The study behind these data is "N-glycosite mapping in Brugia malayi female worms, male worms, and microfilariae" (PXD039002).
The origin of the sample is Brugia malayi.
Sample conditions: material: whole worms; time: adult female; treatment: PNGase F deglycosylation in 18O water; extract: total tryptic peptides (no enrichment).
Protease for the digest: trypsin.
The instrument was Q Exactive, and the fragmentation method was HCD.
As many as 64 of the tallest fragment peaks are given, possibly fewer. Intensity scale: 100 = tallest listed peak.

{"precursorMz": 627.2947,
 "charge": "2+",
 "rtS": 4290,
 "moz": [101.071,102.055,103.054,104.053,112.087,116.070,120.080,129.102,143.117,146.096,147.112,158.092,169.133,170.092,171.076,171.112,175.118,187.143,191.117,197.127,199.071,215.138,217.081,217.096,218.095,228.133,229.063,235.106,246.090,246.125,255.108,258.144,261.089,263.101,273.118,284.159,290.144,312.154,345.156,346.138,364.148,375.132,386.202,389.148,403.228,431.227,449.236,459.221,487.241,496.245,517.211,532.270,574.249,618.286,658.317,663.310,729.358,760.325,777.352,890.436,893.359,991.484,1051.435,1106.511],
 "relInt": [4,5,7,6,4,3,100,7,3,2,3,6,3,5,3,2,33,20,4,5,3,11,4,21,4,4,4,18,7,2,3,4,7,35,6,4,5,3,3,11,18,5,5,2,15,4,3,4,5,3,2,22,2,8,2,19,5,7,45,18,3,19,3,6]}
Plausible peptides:
#1 FDTLNMELDR (very high)
Mods: none
Calculated mass: 1252.5758 Da
Intensity explained: 81%
Bond coverage: 9 of 9
Identified fragments: {"175.12": "y1", "290.14": "y2", "403.23": "y3", "532.27": "y4", "663.31": "y5", "777.35": "y6", "890.44": "y7", "991.48": "y8", "496.25": "y8++", "1106.51": "y9", "263.10": "b2", "364.15": "b3", "158.09": "y1-NH3", "273.12": "y2-NH3", "386.20": "y3-NH3", "760.33": "y6-NH3", "487.24": "y8-H2O++", "346.14": "b3-H2O", "459.22": "b4-H2O", "574.25": "b5-NH3", "235.11": "a2", "618.29": "precursor-H2O++", "187.14": "int(TL-CO)", "197.13": "int(TL-H2O)", "199.07": "int(DT-H2O)", "215.14": "int(TL)", "217.08": "int(DT)", "218.10": "int(NM-CO)", "228.13": "int(LN)", "246.09": "int(NM)", "261.09": "int(ME)", "375.13": "int(NME)", "102.06": "E immonium", "104.05": "M immonium", "112.09": "R-NH3 immonium", "120.08": "F immonium"}
Further peaks fit a co-eluting peptide: LGVDC(cam)LAVGTNDMEEQK (3+), giving y1 147.11, b2 171.11, b6 658.32, b7 729.36, y7 893.36, y9 1051.44